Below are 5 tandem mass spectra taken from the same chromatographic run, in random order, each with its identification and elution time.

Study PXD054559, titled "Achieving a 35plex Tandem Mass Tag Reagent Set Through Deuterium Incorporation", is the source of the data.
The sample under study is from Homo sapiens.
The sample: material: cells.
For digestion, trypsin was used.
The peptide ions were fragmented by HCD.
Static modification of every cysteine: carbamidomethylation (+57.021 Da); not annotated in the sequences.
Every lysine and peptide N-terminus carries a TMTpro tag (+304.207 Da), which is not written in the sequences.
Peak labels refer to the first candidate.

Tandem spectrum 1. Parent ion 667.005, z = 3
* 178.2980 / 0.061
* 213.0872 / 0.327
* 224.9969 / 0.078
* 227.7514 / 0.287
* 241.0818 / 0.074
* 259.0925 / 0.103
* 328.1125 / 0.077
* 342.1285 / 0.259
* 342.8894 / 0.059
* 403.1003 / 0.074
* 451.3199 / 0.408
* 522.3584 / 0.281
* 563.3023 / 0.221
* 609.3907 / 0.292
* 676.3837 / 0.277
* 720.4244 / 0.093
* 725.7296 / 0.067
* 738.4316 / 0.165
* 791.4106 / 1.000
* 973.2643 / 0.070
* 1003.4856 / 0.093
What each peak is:
213.0872  internal DP
241.0818  internal EE-H2O
259.0925  internal EE
328.1125  internal DPD
342.1285  internal PDE
451.3199  y1
522.3584  y2
563.3023  b2
609.3907  y3
676.3837  b3
720.4244  y4-H2O
738.4316  y4
791.4106  b4
1003.4856  b6
Call: EEIDPDEEESAK (confident)
Elution time: 32.0 minutes

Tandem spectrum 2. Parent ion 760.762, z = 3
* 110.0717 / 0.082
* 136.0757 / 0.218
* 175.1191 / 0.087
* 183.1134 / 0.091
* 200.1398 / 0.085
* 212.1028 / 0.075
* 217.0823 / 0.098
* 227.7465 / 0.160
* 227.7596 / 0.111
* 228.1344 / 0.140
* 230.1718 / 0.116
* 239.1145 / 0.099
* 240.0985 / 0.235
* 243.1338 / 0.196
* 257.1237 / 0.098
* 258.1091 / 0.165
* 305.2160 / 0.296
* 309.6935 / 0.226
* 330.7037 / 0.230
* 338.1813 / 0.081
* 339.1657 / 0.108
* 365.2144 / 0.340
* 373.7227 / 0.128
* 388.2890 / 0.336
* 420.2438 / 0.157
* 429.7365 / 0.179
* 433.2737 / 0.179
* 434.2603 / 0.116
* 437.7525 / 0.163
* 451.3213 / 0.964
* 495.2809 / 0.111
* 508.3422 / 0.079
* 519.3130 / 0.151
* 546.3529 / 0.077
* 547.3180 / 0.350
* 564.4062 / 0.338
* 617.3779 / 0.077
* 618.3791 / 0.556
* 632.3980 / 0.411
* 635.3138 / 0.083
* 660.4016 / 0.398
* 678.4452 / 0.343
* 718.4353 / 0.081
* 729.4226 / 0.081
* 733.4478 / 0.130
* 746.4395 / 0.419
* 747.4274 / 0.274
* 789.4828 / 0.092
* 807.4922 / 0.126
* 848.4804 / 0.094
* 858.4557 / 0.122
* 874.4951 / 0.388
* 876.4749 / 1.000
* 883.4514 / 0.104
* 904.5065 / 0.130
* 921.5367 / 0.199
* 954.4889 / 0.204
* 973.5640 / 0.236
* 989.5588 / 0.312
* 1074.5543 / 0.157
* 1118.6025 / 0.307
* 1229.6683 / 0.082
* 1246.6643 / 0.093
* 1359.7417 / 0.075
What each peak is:
200.1398  internal NL-CO
217.0823  internal SE
228.1344  internal NL
240.0985  internal EQ-H2O
243.1338  internal EL
258.1091  internal EQ
305.2160  cleaved tag
433.2737  b1
451.3213  y1
547.3180  b2
564.4062  y2
660.4016  b3
678.4452  y3
729.4226  b4-H2O
747.4274  b4
789.4828  y4-H2O
807.4922  y4
848.4804  a5
858.4557  b5-H2O
876.4749  b5
904.5065  y5-NH3
921.5367  y5
989.5588  b6
1118.6025  b7
1246.6643  b8
1359.7417  b9
Call: QNLSELEQLNENLK (confident)
Elution time: 73.2 minutes

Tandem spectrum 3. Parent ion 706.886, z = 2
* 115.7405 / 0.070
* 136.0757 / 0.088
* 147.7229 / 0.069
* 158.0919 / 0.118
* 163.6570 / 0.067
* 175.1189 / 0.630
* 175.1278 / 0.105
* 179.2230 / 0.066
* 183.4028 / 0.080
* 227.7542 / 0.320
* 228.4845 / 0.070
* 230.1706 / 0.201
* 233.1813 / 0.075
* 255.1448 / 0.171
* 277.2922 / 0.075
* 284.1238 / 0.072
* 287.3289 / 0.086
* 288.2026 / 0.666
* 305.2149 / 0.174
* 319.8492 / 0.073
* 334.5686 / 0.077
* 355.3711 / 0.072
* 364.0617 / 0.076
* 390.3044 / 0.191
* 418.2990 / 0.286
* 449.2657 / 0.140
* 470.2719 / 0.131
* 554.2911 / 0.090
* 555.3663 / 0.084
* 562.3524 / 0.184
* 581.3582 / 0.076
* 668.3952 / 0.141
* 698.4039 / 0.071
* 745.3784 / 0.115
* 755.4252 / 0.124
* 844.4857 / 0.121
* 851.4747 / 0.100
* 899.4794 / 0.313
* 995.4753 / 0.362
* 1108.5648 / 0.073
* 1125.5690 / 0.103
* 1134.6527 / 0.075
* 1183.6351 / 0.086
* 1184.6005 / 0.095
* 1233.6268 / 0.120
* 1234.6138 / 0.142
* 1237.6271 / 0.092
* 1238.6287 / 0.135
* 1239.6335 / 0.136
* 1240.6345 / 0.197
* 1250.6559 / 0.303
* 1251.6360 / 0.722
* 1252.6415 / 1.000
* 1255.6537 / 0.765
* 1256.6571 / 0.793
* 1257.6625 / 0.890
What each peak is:
136.0757  Y immonium
158.0919  y1-NH3
175.1189  y1
284.1238  internal GPE
288.2026  y2
305.2149  cleaved tag
390.3044  a1
418.2990  b1
554.2911  y5-NH3
581.3582  b2
668.3952  b3
745.3784  y7
755.4252  b4
899.4794  b6
995.4753  y9
1125.5690  b8
Call: LYSSSGPELR (confident)
Elution time: 39.9 minutes

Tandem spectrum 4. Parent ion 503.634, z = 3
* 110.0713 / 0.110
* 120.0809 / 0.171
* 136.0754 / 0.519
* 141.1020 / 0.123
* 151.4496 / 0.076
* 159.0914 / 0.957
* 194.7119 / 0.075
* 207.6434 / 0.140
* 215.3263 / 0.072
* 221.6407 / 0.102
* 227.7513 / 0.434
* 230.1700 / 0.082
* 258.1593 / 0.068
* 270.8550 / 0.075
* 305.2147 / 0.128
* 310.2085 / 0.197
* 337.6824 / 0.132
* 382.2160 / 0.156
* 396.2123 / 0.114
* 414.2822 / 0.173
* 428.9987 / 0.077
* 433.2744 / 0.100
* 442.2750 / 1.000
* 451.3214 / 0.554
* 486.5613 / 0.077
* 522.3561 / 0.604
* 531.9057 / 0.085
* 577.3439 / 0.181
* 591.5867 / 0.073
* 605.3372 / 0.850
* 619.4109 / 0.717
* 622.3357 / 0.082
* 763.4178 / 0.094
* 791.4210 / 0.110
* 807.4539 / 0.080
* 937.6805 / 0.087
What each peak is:
110.0713  H immonium
136.0754  Y immonium
159.0914  W immonium
221.6407  b1^2
305.2147  cleaved tag
310.2085  y3^2
396.2123  b3^2
414.2822  a1
442.2750  b1
451.3214  y1
522.3561  y2
577.3439  a2
605.3372  b2
619.4109  y3
763.4178  a3
791.4210  b3
Call: HYWVPAK (confident)
Elution time: 44.7 minutes

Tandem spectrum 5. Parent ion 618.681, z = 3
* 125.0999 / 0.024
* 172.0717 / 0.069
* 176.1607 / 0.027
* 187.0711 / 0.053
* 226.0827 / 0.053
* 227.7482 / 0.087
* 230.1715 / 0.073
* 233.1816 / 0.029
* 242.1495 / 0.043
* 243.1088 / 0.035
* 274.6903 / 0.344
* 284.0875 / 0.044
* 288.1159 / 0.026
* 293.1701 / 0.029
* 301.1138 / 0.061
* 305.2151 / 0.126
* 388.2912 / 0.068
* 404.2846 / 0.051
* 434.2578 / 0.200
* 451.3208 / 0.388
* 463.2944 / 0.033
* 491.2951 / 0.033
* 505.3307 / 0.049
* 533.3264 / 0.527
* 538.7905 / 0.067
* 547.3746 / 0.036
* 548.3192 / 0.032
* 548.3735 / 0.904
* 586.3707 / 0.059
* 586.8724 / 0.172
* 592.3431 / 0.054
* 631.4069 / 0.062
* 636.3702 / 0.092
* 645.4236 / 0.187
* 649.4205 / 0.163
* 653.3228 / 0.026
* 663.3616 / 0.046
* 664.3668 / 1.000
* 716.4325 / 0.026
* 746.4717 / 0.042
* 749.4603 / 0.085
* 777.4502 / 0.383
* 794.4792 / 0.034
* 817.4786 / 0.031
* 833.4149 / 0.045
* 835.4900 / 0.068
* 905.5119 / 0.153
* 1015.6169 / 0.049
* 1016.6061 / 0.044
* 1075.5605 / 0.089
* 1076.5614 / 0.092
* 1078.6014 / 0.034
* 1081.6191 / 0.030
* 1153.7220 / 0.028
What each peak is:
172.0717  internal NG
187.0711  internal GE
242.1495  internal LQ
243.1088  internal QN
274.6903  y2^2
301.1138  internal NGE
305.2151  cleaved tag
434.2578  b1
451.3208  y1
505.3307  a2
533.3264  b2
548.3735  y2
631.4069  y3-H2O
636.3702  a3
649.4205  y3
664.3668  b3
749.4603  a4
777.4502  b4
817.4786  y5-H2O
835.4900  y5
905.5119  b5
Call: EVMLQNGETPK (confident)
Elution time: 44.1 minutes